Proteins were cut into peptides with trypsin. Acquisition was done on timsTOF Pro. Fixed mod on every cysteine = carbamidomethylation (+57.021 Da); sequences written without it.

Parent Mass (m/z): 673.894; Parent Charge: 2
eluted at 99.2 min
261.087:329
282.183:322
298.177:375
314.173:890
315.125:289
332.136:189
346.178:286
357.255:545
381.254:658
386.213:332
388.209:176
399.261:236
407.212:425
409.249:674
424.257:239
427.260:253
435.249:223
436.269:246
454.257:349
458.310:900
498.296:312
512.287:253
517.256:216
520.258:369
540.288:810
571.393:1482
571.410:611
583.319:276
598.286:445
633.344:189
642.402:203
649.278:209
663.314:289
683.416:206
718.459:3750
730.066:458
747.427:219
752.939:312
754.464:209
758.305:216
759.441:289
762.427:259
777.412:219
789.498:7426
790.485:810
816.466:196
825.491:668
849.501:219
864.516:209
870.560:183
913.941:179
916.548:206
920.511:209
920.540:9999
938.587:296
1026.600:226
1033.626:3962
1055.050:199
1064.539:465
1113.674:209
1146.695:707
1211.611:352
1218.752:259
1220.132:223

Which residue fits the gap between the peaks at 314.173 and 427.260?
Subtraction gives 113.087, which matches the residue mass of leucine or isoleucine (L/I) (113.084).

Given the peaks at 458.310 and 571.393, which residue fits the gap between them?
That is a gap of 113.083, so it matches leucine or isoleucine (L/I) (residue mass 113.084).

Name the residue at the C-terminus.
Arginine, R.

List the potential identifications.
EALIMAFIGLLR (very high)

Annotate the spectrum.
920.540 is y8; 789.498 is y7; 1033.626 is y9; 718.459 is y6; 571.393 is y5; 458.310 is y4; 314.173 is b3; 540.288 is b5-H2O; 1146.695 is y10; 409.249 is b4-H2O; 427.260 is b4; 399.261 is a4

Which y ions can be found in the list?
y4, y5, y6, y7, y8, y9 and y10.

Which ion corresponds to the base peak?
m/z 920.540 is assigned as y8, that is, the last 8 residues (MAFIGLLR), charge 1+.

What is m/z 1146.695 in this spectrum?
Peak m/z 1146.695 -> y10: the last 10 residues (LIMAFIGLLR), charge 1+.